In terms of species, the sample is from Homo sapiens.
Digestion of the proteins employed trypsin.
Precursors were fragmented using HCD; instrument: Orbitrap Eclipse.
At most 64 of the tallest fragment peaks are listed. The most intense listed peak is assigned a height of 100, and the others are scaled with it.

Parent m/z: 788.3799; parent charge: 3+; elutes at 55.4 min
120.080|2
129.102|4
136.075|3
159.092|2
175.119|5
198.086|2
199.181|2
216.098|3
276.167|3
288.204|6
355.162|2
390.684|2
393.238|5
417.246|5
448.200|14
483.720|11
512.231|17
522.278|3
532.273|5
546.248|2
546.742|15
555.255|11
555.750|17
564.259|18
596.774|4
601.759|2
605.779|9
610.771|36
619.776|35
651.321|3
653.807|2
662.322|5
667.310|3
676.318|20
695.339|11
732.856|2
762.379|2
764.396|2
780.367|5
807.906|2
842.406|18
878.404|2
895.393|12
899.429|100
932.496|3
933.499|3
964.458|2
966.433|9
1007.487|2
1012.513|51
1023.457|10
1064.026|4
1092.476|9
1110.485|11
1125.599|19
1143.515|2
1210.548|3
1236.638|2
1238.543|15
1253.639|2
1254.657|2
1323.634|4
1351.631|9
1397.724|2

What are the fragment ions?
mz,ion
175.119,y(1)
288.204,y(2)
417.246,y(3)
532.273,y(4)
695.339,y(5)
842.406,y(6)
899.429,y(7)
1012.513,y(8)
1125.599,y(9)
1397.724,y(12)
393.238,b(3)
522.278,b(4)
651.321,b(5)
780.367,b(6)
390.684,b(6)++
895.393,b(7)
448.200,b(7)++
966.433,b(8)
483.720,b(8)++
1023.457,b(9)
512.231,b(9)++
1110.485,b(10)
555.750,b(10)++
1238.543,b(11)
619.776,b(11)++
1351.631,b(12)
676.318,b(12)++
732.856,b(13)++
1236.638,y(10)-NH3
120.080,b(2)-NH3++
1092.476,b(10)-H2O
546.742,b(10)-H2O++
610.771,b(11)-H2O++
667.310,b(12)-H2O++
1210.548,a(11)
1323.634,a(12)
198.086,internal SQ-H2O
216.098,internal SQ
136.075,immonium Y

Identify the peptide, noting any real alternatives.
* RVHEEEDAGSQLIGFYDEIR - 99%

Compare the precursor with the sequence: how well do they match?
Theoretical m/z 788.3803; mass error -0.5 ppm.

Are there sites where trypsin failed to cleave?
Number missed: 1, directly after R1.